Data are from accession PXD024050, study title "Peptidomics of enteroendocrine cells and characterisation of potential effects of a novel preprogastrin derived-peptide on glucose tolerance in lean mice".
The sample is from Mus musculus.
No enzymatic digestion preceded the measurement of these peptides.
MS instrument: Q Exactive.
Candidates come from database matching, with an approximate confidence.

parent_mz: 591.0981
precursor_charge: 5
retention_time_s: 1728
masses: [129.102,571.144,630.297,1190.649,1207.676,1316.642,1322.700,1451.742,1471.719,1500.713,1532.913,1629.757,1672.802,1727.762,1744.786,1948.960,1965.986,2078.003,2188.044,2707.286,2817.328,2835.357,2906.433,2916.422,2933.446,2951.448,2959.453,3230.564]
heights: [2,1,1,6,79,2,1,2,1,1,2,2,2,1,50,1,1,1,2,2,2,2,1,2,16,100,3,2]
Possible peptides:
#1 VQRDMVQETQREEDHRREGLQVGR (confidence 0.60)
Precursor neutral mass: 2950.454 Da
Assigned peaks: b5 (630.297), y10-NH3 (1190.649), y10 (1207.676), y11 (1322.700), y12 (1451.742), b12 (1500.713), b13 (1629.757), b14-NH3 (1727.762), b14 (1744.786), y16-NH3 (1948.960), y16 (1965.986), y17-NH3 (2078.003), y22-NH3 (2707.286), y23-NH3 (2835.357), parent (2951.448)